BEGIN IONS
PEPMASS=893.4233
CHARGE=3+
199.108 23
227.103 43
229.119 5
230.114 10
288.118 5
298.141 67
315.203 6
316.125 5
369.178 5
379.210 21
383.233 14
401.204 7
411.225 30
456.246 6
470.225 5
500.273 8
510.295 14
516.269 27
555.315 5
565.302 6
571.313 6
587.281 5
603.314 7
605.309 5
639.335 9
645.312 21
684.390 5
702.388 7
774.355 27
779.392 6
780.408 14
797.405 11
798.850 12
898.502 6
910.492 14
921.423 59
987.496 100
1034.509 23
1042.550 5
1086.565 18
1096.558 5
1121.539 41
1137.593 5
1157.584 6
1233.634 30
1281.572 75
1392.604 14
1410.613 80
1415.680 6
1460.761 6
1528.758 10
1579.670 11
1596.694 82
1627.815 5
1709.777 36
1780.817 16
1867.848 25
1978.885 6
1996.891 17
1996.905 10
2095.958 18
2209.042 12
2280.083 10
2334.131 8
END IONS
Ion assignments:
1596.694: y12
1410.613: y11
1281.572: y10
298.141: int(PEA)
921.423: y7
227.103: int(PE)
1121.539: y9
1709.777: y13
411.225: int(PEAL)
516.269: y4
774.355: y6
1867.848: y15
1034.509: y8
199.108: int(TP)
379.210: y3
645.312: y5
2095.958: y17
1996.891: y16
1780.817: y14
510.295: int(PEALV)
1392.604: y11-H2O
798.850: y12++
2209.042: y18
1579.670: y12-NH3
2280.083: y19
639.335: int(PEALVE)
401.204: int(ESAL)
565.302: b6-H2O
1978.885: y16-H2O
288.118: int(ESA)
470.225: b5
229.119: int(VE)
What it could be:
  ATPEALVESALWEC(+57.02)SLFEEHGFR (0.99)
Molecular formula: C120H176N30O38S
Precursor mass error: -0.1 ppm
Bonds covered: 17 of 22
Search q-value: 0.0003
Measured neutral mass: 2677.248 Da

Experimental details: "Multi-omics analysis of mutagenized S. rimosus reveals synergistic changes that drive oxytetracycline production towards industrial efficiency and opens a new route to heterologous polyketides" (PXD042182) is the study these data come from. The sample material stems from Streptomyces rimosus subsp. rimosus. Enzymatic digestion was performed using trypsin. These spectra were measured on Q Exactive HF. Where isotope peaks gave a fragment's charge, it was converted to its singly charged m/z.